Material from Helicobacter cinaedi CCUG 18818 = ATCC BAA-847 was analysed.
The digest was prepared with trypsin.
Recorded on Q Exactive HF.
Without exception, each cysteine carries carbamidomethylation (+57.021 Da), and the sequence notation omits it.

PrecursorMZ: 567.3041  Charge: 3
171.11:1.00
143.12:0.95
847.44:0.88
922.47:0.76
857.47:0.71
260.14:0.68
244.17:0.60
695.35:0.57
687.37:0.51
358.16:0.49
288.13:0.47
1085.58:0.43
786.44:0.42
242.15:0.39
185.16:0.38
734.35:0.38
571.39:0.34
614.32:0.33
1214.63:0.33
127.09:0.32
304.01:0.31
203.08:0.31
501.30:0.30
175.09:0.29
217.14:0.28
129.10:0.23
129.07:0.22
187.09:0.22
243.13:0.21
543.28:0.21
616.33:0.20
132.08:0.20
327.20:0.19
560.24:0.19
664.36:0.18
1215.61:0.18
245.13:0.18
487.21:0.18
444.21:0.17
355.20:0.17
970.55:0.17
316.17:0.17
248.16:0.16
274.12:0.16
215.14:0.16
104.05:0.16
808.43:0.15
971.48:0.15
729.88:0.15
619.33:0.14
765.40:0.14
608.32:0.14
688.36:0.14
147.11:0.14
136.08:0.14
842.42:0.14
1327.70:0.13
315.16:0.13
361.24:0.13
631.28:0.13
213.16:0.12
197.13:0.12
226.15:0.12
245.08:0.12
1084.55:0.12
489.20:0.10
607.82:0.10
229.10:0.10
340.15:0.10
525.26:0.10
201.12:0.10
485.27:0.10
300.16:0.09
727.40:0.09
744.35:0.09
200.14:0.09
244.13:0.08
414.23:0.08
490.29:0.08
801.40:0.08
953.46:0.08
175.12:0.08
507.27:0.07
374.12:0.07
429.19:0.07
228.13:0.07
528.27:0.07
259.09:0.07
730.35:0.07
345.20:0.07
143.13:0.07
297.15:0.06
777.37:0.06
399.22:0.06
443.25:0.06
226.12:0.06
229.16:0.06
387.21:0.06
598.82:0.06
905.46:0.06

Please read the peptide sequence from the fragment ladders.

The precursor at m/z 567.3041 with charge 3+ has a neutral mass of 1698.890 Da.

y series, read from the C-terminus, beginning at water plus a proton (19.018):
y1 147.11: +128.09 = K
y2 244.17: +97.06 = P
y4 501.30: +257.13 = perhaps A + W, or E + K, or R + T (order unknown)
y5 616.33: +115.03 = D
y6 687.37: +71.04 = A
y7 786.44: +99.07 = V
y8 857.47: +71.03 = A
y9 970.55: +113.08 = L/I
y10 1085.58: +115.03 = D
y11 1214.63: +129.05 = E
Difference between MH+ and the last y ion: 485.27 = a gap (residues unknown)

In the b series, reading runs from the N-terminus and begins at a proton (1.007):
b2 171.11: +170.10 = perhaps A + V, or G + L/I (order unknown)
b3 242.15: +71.04 = A
b? 730.35: +488.20 = a gap (residues unknown)
b? 1327.70: +597.35 = a gap (residues unknown)
From: last b ion; to: whole peptide (MH+ - H2O); difference: 354.19 = a gap (residues unknown)

Between the cleavages of b 242.15 and y 1214.63, by the precursor mass: 244.13 = perhaps F + P, or L/I + M (order unknown)
Between the cleavages of b 1327.70 and y 501.30, by the precursor mass: 128.09 = K
Between the cleavages of b 1327.70 and y 244.17, by the precursor mass: 129.04 = E

The steps fix {170.10}A{244.13}EDLAVADKEPK, where a mass stands for residues that they leave open. Read L as L or I.

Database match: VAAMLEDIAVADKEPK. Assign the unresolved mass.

VA weighs 170.106, for the gap of 170.10.
ML weighs 244.125, for the gap of 244.13.
Its calculated mass is 1698.886 Da, and the precursor gives 1698.890.

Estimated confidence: confident, 99%
Fragment matches:
104.05	immonium M
129.10	y1-H2O
143.12	a2
147.11	y1
171.11	b2
226.15	y2-H2O
242.15	b3
244.17	y2
274.12	internal AAM
300.16	y5-NH3^2
315.16	internal ADK
316.17	internal AML
340.15	internal LED-H2O
355.20	y3-H2O
358.16	internal LED
387.21	internal AAML
399.22	internal DIAV
414.23	internal VADK
444.21	internal ADKE
489.20	internal MLED
501.30	y4
598.82	y11-H2O^2
607.82	y11^2
616.33	y5
664.36	b13^2
687.37	y6
729.88	y13^2
730.35	b7
765.40	y14^2
786.44	y7
857.47	y8
970.55	y9
1085.58	y10
1214.63	y11
1327.70	b13
Likely also present: TWLDEEITK [z=2] - y2 248.16, b2 288.13, y3 361.24, y4 490.29, y5 619.33, y6 734.35, y7 847.44